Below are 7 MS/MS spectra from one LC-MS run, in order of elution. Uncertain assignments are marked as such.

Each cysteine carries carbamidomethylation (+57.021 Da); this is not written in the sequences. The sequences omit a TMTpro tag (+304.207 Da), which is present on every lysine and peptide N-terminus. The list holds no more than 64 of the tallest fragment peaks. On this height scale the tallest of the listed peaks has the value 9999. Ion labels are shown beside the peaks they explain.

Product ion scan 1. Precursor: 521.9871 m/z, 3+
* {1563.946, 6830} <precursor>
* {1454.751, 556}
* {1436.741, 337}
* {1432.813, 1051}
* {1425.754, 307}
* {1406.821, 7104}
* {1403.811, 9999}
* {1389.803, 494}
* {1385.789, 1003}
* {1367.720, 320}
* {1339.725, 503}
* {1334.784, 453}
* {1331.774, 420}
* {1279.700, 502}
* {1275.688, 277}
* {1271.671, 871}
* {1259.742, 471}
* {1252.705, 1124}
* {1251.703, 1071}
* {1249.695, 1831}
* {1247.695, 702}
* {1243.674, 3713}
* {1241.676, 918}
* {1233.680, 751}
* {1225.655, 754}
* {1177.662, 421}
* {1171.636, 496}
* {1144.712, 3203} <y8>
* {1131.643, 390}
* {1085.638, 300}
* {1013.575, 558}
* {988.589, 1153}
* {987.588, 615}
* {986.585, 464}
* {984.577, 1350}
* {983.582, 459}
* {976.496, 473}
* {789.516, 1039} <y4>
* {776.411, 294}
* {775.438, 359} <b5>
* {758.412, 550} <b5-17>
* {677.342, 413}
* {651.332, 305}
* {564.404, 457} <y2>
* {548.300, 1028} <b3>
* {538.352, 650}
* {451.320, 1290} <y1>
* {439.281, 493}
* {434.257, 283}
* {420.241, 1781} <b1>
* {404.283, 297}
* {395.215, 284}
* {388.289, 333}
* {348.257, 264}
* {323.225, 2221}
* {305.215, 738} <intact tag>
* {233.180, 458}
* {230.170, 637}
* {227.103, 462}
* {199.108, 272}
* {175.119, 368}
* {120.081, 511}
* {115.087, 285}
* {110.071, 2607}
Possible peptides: {"N[+0.9840]GAARPQIK": "70%"}

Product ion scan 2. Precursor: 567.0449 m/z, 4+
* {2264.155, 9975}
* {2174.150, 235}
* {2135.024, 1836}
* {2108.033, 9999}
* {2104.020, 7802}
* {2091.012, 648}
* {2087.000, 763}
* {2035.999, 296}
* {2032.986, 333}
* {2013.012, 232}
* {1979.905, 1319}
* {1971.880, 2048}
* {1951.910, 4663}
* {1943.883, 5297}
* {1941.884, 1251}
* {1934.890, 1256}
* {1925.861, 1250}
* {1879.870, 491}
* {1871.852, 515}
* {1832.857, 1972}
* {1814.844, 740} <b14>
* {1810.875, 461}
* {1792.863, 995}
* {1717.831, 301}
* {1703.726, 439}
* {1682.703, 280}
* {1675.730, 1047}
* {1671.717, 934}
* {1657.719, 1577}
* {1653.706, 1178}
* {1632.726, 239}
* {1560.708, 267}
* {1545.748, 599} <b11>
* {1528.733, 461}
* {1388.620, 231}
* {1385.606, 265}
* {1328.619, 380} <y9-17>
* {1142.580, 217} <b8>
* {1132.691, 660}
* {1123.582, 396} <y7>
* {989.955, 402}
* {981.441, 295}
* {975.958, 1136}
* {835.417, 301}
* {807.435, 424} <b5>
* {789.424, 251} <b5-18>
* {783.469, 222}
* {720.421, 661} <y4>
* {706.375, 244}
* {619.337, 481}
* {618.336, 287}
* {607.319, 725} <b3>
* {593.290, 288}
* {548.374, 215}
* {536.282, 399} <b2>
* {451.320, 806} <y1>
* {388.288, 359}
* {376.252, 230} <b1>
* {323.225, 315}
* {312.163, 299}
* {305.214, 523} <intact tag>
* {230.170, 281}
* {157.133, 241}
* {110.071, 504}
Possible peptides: {"ACALSIAESCRPGDK + a sodium ion in place of a proton (+21.982 Da) (site open)": "40%"}

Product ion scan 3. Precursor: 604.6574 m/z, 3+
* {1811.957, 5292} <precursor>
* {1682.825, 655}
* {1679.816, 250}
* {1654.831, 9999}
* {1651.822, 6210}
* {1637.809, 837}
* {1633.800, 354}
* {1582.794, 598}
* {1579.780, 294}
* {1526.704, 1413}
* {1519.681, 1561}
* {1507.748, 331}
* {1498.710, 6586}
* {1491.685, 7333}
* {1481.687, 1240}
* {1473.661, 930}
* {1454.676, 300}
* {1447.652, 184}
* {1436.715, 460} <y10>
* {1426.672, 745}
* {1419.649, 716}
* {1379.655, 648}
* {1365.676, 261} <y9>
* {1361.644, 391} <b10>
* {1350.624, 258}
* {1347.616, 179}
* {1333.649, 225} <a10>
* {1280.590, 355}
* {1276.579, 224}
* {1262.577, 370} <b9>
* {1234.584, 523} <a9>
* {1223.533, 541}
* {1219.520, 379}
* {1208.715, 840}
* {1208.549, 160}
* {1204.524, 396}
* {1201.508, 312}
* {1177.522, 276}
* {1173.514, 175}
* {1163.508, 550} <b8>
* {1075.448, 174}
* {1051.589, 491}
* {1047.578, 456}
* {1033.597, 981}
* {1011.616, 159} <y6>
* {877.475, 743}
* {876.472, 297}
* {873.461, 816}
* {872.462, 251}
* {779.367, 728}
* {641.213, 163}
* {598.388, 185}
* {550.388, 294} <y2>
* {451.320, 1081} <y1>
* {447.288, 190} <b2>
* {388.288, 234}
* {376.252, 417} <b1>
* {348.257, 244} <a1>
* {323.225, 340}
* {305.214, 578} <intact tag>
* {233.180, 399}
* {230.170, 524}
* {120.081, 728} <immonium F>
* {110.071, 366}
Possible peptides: {"AAGCDFTNVVK, carrying a sodium ion in place of a proton (+21.982 Da) at an undetermined site": "40%"}

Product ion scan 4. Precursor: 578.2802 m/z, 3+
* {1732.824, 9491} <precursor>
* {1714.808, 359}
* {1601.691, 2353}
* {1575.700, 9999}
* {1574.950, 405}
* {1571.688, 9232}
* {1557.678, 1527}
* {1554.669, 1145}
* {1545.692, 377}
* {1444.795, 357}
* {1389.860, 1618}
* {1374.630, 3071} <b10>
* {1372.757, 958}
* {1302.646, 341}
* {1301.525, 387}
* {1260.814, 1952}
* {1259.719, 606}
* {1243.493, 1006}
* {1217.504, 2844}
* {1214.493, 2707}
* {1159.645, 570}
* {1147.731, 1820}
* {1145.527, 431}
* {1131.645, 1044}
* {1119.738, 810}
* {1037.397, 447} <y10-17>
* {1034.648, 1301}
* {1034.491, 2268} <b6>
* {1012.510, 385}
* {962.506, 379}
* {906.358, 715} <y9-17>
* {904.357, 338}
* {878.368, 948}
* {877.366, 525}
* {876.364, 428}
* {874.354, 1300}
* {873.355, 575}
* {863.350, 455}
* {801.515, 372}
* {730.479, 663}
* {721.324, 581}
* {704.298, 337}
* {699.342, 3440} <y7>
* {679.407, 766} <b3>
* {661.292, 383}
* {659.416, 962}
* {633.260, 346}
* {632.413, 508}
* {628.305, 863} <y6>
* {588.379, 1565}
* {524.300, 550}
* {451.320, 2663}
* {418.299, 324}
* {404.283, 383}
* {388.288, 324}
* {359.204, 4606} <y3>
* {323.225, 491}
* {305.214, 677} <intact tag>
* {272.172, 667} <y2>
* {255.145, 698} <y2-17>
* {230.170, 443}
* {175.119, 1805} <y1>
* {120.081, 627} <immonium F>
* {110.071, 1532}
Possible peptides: {"FNLMSDAPGDSPR + a sodium ion in place of a proton (+21.982 Da) (site open)": "90%"}

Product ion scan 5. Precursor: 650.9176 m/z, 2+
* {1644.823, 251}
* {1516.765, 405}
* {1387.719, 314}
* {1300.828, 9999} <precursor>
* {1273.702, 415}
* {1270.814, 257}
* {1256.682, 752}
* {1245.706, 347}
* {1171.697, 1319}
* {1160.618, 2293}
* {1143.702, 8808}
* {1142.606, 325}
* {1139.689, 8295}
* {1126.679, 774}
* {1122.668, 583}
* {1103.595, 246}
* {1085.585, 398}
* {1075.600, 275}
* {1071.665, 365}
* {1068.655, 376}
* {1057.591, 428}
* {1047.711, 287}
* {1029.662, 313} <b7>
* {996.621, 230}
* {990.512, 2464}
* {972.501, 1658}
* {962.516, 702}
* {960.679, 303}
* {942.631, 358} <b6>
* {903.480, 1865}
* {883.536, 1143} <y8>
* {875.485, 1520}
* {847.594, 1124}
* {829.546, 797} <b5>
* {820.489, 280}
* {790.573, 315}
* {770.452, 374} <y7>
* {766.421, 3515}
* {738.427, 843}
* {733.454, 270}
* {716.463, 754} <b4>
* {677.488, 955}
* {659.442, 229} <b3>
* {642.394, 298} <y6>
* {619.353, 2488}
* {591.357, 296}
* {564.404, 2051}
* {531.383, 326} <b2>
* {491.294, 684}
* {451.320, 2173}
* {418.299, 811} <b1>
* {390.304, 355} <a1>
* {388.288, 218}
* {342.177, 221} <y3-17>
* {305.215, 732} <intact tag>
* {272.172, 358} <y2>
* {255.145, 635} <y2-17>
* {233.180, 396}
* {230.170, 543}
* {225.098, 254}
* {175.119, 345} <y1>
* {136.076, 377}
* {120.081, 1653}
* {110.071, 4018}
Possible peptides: {"ILQGLLSPR": "90%"}

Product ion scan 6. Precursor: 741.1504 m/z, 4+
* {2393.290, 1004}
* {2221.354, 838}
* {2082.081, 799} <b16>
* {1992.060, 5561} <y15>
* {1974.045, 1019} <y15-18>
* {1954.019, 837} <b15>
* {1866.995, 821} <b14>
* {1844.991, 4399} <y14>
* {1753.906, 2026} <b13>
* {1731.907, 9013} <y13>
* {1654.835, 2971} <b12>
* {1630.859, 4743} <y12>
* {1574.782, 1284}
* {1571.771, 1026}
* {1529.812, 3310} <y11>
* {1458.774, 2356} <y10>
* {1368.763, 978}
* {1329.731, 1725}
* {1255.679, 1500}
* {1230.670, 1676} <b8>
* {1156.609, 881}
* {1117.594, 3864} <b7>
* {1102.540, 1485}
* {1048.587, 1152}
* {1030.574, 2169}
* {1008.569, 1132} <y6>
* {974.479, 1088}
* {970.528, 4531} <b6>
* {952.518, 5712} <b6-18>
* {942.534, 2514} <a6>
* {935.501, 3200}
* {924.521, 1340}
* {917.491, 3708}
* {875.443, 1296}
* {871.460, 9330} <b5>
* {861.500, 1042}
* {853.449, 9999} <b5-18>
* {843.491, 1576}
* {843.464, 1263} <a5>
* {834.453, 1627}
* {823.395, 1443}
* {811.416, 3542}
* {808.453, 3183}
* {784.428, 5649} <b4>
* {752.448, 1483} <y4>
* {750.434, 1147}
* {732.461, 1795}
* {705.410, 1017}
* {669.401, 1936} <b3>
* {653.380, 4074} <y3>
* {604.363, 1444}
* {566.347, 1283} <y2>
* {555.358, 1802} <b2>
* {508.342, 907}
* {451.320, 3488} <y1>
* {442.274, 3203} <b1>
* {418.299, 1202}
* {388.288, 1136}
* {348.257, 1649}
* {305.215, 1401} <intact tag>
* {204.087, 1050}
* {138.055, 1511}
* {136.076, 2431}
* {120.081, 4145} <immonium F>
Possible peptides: {"HINDSVFLTTAEVISQQVSDK and a sodium ion in place of a proton (+21.982 Da), position not fixed by the fragments": "90%"}

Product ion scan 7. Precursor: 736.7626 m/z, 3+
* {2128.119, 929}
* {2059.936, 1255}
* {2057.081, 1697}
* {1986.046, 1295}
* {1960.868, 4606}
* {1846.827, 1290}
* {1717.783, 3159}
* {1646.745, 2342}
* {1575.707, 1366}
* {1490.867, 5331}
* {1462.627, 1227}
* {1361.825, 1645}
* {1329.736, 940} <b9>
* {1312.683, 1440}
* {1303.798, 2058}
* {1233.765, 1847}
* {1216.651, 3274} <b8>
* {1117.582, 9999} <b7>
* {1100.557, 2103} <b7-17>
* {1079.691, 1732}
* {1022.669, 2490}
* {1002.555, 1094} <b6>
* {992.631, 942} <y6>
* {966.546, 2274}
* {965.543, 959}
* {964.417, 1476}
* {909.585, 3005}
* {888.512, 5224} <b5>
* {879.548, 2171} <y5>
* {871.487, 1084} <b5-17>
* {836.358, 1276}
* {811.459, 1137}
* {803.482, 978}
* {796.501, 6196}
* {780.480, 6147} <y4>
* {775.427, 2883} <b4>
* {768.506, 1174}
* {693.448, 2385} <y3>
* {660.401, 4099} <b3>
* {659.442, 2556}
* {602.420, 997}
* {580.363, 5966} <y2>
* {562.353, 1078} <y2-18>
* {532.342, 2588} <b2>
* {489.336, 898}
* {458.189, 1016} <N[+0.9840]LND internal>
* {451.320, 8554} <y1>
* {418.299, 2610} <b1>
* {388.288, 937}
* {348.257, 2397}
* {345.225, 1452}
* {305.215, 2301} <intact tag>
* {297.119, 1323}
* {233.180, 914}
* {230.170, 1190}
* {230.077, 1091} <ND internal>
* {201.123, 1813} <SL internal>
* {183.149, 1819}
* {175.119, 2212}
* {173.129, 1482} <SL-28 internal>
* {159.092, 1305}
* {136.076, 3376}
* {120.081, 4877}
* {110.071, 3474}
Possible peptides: {"LNQN[+0.9840]LNDVLVSLEK": "99%"}

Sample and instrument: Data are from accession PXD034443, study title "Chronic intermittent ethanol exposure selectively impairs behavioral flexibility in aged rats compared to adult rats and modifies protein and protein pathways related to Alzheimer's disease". Organism(s): Rattus norvegicus. Sample details: material: hippocampus; time: aged (70 weeks old at start); tmt mix: ethanol gavage and water gavage rats; fraction: 4. Digestion enzyme: trypsin. Instrument for these spectra: Q Exactive HF.